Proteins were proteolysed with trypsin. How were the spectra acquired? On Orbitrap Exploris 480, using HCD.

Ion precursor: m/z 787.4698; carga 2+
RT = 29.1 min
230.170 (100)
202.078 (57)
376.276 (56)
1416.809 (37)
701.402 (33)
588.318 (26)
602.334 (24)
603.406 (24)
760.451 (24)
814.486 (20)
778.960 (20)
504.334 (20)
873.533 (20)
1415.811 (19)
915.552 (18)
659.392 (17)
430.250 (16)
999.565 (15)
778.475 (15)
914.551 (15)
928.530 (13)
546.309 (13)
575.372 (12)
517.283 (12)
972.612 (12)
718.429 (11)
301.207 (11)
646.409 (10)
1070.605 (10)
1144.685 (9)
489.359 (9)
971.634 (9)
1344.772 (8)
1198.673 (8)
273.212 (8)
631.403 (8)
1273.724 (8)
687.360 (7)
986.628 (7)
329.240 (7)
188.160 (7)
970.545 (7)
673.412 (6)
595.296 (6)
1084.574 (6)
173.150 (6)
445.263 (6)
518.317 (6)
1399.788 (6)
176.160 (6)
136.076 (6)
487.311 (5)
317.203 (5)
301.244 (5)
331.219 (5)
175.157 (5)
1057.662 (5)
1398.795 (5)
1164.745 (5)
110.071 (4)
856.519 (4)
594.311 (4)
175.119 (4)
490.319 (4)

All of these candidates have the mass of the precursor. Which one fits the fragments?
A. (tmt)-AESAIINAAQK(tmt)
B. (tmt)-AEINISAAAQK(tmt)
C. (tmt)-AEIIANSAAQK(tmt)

Candidate A.

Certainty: 99%
Peak identities: 230.170: tag ion, 376.276: y1, 701.402: b5, 588.318: b4, 760.451: y5, 814.486: b6, 778.960: precursor-NH3++, 504.334: y2, 873.533: y6, 430.250: b2, 999.565: b8, 928.530: b7, 575.372: y3, 517.283: b3, 301.207: b1, 646.409: y4, 1070.605: b9, 1144.685: y9, 1198.673: b10, 273.212: a1, 1273.724: y10, 986.628: y7, 673.412: a5, 487.311: y2-NH3, 1057.662: y8